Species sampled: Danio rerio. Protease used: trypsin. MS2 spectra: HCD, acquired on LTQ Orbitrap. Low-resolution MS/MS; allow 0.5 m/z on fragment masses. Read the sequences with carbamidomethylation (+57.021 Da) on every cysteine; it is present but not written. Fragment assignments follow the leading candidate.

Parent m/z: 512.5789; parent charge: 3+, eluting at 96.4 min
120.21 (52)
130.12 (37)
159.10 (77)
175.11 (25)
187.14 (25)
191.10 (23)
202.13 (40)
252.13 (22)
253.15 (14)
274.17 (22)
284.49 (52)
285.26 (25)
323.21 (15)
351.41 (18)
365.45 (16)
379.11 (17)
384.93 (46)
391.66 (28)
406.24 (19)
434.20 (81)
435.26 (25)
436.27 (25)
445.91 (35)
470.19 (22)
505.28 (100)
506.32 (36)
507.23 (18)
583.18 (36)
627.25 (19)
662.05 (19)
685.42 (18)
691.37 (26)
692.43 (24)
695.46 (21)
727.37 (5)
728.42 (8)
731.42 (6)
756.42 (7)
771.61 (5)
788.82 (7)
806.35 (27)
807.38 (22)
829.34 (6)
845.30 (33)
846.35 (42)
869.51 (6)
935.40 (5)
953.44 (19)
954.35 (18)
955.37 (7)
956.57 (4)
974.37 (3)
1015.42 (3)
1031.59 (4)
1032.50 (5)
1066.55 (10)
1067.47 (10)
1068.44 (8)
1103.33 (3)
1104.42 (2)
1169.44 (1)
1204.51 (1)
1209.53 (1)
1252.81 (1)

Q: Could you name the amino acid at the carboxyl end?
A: Arginine (R)

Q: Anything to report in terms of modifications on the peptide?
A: No reportable modification.

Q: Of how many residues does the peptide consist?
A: The peptide is 12 residues long.

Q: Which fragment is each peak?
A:
- y1 +R, 175.11
- y2 +V, 274.17
- y3 +C, 434.20
- y4 +A, 505.28
- y5 +W, 691.37
- y6 +D, 806.35
- y7 +F, 953.44
- y8 +L, 1066.55
- b4, 470.19
- b5 +L, 583.18
- b7 +FD, 845.30
- b8 +W, 1031.59
- y7-H2O, 935.40
- a2, 191.10
- F immonium, 120.21
- W immonium, 159.10
- y3+i, 435.26
- y4+i, 506.32

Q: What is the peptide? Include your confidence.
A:
  FANHLFDWACVR (0.99)